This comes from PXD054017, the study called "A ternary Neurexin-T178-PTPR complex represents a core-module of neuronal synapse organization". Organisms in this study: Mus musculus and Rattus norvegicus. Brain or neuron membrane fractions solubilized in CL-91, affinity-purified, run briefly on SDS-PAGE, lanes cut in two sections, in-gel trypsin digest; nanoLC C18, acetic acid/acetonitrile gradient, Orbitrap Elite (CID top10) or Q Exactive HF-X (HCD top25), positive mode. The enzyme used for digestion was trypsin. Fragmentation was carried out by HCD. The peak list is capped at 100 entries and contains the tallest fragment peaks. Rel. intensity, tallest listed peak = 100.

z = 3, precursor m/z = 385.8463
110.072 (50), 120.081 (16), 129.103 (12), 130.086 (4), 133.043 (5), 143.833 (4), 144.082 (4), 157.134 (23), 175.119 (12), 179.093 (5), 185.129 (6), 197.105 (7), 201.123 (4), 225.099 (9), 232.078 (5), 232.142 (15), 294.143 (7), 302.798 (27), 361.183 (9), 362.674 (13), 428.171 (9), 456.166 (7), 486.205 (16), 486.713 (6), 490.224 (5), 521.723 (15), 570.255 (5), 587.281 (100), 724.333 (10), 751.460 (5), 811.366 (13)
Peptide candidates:
* LAC(+57.02)SHPEEGR: 99%
PTMs: carbamidomethylation on C3 | Calculated mass: 1154.5139 Da | Error: +2.8 ppm | Bonds covered: 9 of 9 | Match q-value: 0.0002 | Species: Rattus norvegicus | Neutral mass: 1154.517 Da
Matched peaks: imm. H = 110.072; imm. C(cam) = 133.043; a2 = 157.134; y1 = 175.119; b2 = 185.129; SH-28 internal = 197.105; SH internal = 225.099; y2 = 232.142; y5^2+ = 294.143; y3 = 361.183; y6^2+ = 362.674; AC(+57.02)SH internal = 456.166; y8^2+ = 486.205; y4 = 490.224; y9^2+ = 521.723; y5-17 = 570.255; y5 = 587.281; y6 = 724.333; y7 = 811.366